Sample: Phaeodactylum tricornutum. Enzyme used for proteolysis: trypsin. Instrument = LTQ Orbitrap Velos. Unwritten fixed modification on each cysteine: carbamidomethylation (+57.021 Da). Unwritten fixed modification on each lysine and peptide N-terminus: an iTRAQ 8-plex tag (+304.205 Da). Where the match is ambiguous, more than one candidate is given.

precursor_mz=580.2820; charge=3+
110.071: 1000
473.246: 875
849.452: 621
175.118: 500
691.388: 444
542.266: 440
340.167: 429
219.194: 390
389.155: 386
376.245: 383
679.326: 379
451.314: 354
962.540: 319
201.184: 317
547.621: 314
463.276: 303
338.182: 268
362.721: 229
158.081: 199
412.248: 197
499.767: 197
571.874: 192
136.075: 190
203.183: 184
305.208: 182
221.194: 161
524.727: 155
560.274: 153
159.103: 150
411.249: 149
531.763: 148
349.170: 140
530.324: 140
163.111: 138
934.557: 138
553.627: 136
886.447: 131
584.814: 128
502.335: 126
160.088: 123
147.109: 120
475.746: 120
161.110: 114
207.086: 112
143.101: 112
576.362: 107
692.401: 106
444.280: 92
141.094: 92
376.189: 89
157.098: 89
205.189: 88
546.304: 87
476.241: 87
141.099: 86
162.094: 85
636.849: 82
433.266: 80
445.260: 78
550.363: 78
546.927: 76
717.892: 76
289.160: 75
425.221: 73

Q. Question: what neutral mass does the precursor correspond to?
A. (m/z − 1.00728) × 3 = 1737.824 Da.

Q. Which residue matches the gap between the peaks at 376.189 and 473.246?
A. The peaks are 97.057 apart, matching proline (P) with residue mass 97.053.

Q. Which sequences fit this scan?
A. ASIDTGLHS(+79.97)PSGGR (prob. 99%)

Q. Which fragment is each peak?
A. 175.118 y1, 289.160 y3, 376.189 y4, 473.246 y5, 389.155 y7(2+), 524.727 y10(2+), 376.245 b1, 463.276 b2, 576.362 b3, 691.388 b4, 849.452 b6, 962.540 b7, 542.266 y6-H3PO4, 679.326 y7-H3PO4, 340.167 y7-H3PO4(2+), 425.221 y9-H3PO4(2+), 475.746 y10-H3PO4(2+), 445.260 b2-H2O, 584.814 b9-H3PO4(2+), 547.621 p-H3PO4(3+), 110.071 immonium H, 305.208 whole tag